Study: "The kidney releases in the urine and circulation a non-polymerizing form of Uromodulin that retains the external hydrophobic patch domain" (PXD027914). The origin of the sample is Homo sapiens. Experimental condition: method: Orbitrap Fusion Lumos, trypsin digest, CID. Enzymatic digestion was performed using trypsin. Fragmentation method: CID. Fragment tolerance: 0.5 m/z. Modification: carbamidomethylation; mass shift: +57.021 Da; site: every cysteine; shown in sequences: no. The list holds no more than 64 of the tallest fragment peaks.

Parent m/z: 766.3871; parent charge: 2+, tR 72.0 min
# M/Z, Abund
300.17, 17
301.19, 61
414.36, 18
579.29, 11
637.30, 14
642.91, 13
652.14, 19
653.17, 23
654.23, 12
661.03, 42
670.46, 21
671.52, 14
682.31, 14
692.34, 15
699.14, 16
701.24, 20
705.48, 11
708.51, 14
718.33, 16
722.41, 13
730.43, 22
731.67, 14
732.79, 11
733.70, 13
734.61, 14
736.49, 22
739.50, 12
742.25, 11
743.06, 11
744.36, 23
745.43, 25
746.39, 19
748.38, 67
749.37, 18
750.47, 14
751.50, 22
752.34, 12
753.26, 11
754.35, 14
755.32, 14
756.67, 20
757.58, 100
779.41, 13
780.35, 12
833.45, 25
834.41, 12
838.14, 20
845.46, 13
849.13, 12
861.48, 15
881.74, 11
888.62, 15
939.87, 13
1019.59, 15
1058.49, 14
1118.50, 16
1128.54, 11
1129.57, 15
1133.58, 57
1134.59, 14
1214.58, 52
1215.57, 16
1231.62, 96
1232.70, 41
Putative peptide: NNAVNWYQQLPGK
Confidence in the match: 0.99
PTMs: none | Precursor error: +1.1 ppm | Share of listed intensity explained: 43% | Backbone bonds with an ion: 7 of 12 | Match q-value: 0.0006 | From protein: Immunoglobulin lambda variable 1-36 (IGLV1-36, A0A0B4J1U3) | Protein's organism: Homo sapiens | Measured neutral mass: 1530.760 Da | Cleavage: one end was not made by the enzyme | Order not shown by the fragments: N1-A3, P11-K13
Peak assignments: [(301.19, "y_3"), (414.36, "y_4"), (670.46, "y_6"), (833.45, "y_7"), (1019.59, "y_8"), (1133.58, "y_9"), (1232.70, "y_10"), (300.17, "b_3"), (1118.50, "b_9"), (1231.62, "b_10"), (682.31, "b_6-NH3"), (845.46, "b_7-NH3"), (1214.58, "b_10-NH3"), (757.58, "precursor-H2O²⁺"), (834.41, "y_7 iso1"), (1134.59, "y_9 iso1"), (1215.57, "b_10-NH3 iso1")]